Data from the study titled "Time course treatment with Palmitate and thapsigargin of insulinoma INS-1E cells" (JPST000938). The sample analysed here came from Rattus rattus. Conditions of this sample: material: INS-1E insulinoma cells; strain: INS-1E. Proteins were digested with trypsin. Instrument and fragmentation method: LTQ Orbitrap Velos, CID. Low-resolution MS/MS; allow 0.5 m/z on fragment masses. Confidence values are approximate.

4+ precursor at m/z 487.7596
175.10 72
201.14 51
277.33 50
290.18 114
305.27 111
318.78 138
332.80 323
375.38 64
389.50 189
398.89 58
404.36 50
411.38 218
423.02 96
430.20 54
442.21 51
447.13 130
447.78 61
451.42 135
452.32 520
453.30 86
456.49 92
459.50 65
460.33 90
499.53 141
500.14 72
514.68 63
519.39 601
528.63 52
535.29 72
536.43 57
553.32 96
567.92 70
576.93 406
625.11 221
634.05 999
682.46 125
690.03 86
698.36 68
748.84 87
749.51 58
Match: (+304.21)-FTENDSEK(+304.21)VDR
Confidence: secure, 99%
Error: -3.4 ppm; Matched intensity: 65%; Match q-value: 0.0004; Source protein: Beta-catenin-like protein 1 (Ctnnbl1, Q4V8K2); Residues: 430-440; Measured neutral mass: 1947.009 Da
Assignments: 175.10 -> y1 | 290.18 -> y2 | 411.38 -> y4 2+ | 519.39 -> y6 2+ | 576.93 -> y7 2+ | 634.05 -> y8 2+ | 423.02 -> y8 3+ | 698.36 -> y9 2+ | 748.84 -> y10 2+ | 452.32 -> b1 | 553.32 -> b2 | 682.46 -> b3 | 456.49 -> b5 2+ | 567.92 -> y7-H2O 2+ | 625.11 -> y8-H2O 2+ | 535.29 -> b2-H2O | 453.30 -> b1 iso1